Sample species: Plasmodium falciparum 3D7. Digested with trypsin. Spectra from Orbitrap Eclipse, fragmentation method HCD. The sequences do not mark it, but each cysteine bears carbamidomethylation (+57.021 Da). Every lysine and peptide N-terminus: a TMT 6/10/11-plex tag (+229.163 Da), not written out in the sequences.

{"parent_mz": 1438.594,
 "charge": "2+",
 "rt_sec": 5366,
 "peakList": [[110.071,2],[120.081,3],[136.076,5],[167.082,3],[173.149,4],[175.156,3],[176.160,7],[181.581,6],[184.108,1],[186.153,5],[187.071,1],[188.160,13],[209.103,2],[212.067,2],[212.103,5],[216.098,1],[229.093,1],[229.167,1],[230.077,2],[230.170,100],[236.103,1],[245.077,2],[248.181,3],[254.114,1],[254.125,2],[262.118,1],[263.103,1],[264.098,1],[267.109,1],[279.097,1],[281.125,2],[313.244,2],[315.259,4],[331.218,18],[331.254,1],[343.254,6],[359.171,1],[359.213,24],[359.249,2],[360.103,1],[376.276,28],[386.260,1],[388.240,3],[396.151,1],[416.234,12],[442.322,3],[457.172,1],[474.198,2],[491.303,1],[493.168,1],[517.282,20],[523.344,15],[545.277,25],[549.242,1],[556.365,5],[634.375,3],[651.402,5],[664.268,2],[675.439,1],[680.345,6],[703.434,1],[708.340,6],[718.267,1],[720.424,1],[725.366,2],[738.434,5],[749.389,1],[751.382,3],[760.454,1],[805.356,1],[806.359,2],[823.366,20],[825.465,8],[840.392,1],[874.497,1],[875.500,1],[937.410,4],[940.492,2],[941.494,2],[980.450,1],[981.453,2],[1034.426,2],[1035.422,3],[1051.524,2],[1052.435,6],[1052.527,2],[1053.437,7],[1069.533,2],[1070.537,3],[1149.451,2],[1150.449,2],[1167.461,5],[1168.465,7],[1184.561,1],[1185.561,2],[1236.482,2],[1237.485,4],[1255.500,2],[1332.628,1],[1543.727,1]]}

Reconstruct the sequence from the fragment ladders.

The precursor appears at m/z 1438.594 with charge 2+; its neutral mass is 2875.173 Da.

y series (read from the C-terminus; start 19.018, water plus a proton):
y1 376.276: +357.258 = K(+229.16)
y2 523.344: +147.068 = F
y3 651.402: +128.058 = Q
y4 738.434: +87.032 = S
y5 825.465: +87.031 = S
y6 940.492: +115.027 = D
y7 1069.533: +129.041 = E
y8 1184.561: +115.028 = D
Final y -> MH+: 1691.62 = a stretch of undetermined residues

b ions read from the N-terminal end; the starting point is a proton (1.007):
b1 359.213: +358.206 = E with the terminal +229.16
b2 416.234: +57.021 = G
b3 545.277: +129.043 = E
b4 708.340: +163.063 = Y
b5 823.366: +115.026 = D
b6 937.410: +114.044 = N
b7 1052.435: +115.025 = D
b8 1167.461: +115.026 = D

Given the precursor mass, the b ion at 1167.461 and the y ion at 1184.561 break bonds that are 525.17 apart: a stretch of undetermined residues

So far the sequence reads EGEYDNDD<gap 525.17>DEDSSQFK, with masses in place of the unread parts.

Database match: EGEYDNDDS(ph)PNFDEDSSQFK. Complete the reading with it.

S(ph)PNF accounts for the 525.17 gap (calc. 525.162).
Peptide mass: 2875.175 Da (calculated).

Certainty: confident
Peak identities: 376.276 (y(1)), 523.344 (y(2)), 651.402 (y(3)), 738.434 (y(4)), 825.465 (y(5)), 940.492 (y(6)), 1069.533 (y(7)), 1184.561 (y(8)), 359.213 (b(1)), 416.234 (b(2)), 545.277 (b(3)), 708.340 (b(4)), 823.366 (b(5)), 937.410 (b(6)), 1052.435 (b(7)), 1167.461 (b(8)), 359.249 (y(1)-NH3), 634.375 (y(3)-NH3), 720.424 (y(4)-H2O), 1051.524 (y(7)-H2O), 805.356 (b(5)-H2O), 1034.426 (b(7)-H2O), 1149.451 (b(8)-H2O), 1236.482 (b(9)-H3PO4), 331.218 (a(1)), 388.240 (a(2)), 517.282 (a(3)), 680.345 (a(4)), 184.108 (internal PN-CO), 187.071 (internal GE), 212.103 (internal PN), 216.098 (internal SQ), 230.077 (internal DN), 245.077 (internal DE), 262.118 (internal NF), 263.103 (internal FD), 279.097 (internal YD), 359.171 (internal PNF), 360.103 (internal DED), 474.198 (internal PNFD), 718.267 (internal PNFDED), 120.081 (F immonium), 136.076 (Y immonium), 230.170 (cleaved tag), 941.494 (y(6) isotope), 1052.527 (y(7)-H2O isotope), 1053.437 (b(7) isotope), 1070.537 (y(7) isotope), 1150.449 (b(8)-H2O isotope), 1168.465 (b(8) isotope)